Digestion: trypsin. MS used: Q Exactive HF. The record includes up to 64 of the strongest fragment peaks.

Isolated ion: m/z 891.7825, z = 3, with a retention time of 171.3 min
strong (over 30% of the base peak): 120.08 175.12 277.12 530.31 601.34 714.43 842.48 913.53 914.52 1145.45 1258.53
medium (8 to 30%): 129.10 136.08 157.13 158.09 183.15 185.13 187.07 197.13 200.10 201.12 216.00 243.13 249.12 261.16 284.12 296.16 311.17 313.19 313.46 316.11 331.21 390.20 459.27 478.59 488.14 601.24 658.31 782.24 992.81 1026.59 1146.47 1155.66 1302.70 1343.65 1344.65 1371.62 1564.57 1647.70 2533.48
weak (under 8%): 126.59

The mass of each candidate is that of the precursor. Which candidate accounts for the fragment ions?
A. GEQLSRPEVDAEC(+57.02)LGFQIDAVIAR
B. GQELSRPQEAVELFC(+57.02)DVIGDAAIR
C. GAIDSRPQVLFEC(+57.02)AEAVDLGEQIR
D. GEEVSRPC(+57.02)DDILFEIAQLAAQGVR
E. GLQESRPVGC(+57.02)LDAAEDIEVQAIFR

(D)

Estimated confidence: secure
Annotated peaks:
mz,ion
120.08,Imm-F
157.13,int IA-CO
158.09,y1-NH3+
175.12,y1+
185.13,int IA
187.07,b2+
200.10,int AQ
249.12,int FE-CO
261.16,int LF
277.12,int FE
313.19,int IAQ
316.11,b3+
331.21,y3+
390.20,int LFE
459.27,y4+
488.14,int PC(+57.02)DD
530.31,y5+
601.34,y6+
658.31,b6+
714.43,y7+
842.48,y8+
913.53,y9+
1026.59,y10+
1145.45,b10+
1155.66,y11+
1258.53,b11+
1302.70,y12+
1371.62,b12+
1647.70,b14+